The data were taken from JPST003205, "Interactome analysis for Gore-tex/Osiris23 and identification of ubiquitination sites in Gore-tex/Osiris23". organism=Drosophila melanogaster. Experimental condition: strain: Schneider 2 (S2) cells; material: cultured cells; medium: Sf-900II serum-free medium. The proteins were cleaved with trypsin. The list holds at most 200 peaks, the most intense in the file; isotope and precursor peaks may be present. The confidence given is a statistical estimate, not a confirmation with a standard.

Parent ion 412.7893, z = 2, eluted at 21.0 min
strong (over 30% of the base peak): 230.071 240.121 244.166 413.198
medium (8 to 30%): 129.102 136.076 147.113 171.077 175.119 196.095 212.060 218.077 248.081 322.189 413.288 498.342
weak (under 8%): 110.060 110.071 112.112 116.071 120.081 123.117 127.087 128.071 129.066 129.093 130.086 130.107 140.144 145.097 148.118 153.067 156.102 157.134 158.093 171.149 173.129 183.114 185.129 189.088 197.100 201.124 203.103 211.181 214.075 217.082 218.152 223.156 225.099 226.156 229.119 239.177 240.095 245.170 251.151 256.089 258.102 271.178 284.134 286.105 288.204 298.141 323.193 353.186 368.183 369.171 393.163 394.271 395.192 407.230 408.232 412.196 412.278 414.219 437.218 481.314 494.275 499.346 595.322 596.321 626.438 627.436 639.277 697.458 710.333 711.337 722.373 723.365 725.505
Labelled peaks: 175.119 = y1 | 288.204 = y2 | 498.342 = y4 | 626.438 = y5 | 725.505 = y6 | 158.093 = y1-17 | 271.178 = y2-17 | 481.314 = y4-17 | 171.149 = a2 | 499.346 = y4+i | 627.436 = y5+i
Ranking: {"VVKPIIR": "fairly confident, 90%"}
Molecular formula: C39H73N11O8
Calculated mass: 823.5644 Da
Matched intensity: 8%
From protein: LD45860p (REG, Q9V3P3)
Organism: Drosophila melanogaster
Precursor neutral mass: 823.564 Da
Residues the ladder does not order: P4-I5